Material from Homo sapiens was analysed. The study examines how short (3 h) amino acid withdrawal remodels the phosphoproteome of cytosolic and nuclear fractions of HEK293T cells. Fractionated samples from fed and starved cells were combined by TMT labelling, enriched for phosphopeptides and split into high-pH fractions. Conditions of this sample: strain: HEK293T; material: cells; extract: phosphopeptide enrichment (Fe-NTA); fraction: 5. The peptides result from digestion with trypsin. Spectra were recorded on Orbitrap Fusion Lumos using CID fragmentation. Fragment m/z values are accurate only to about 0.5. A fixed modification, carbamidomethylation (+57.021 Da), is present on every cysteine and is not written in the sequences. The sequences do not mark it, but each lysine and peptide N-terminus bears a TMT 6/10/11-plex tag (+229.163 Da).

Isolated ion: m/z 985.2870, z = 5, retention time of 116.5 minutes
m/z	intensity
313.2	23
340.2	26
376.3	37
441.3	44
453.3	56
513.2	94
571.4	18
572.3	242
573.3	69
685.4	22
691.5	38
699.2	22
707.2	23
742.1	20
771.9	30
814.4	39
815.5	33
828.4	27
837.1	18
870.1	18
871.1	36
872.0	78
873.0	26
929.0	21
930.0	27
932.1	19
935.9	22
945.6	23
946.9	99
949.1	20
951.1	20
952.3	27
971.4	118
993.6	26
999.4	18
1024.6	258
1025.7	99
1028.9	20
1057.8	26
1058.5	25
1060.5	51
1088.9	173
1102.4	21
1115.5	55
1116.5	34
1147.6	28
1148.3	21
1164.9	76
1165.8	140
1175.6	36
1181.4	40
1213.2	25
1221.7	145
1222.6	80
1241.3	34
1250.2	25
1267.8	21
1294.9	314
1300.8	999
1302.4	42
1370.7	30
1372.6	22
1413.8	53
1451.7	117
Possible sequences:
* LQAYLEEHAEEEANEEDVLGDET[+79.9663]EEEETKPIELPVK	fair
* LQAYLEEHAEEEANEEDVLGDETEEEET[+79.9663]KPIELPVK	speculative
These differ only in where the modification sits.
Protein match: SAP domain-containing ribonucleoprotein (SARNP, P82979); Residues: 38-73; Taxon: Homo sapiens; Precursor neutral mass: 4921.399 Da
Fragment ions, assuming the first: 376.3 y1; 453.3 b2-18; 513.2 y7^2; 572.3 y3; 573.3 y3 iso1; 685.4 y4; 691.5 y8^2; 771.9 b11^2; 814.4 y5; 871.1 y11^2; 872.0 b13^2; 929.0 b14^2; 1024.6 y7; 1025.7 y7 iso1; 1115.5 b17^2; 1221.7 b19^2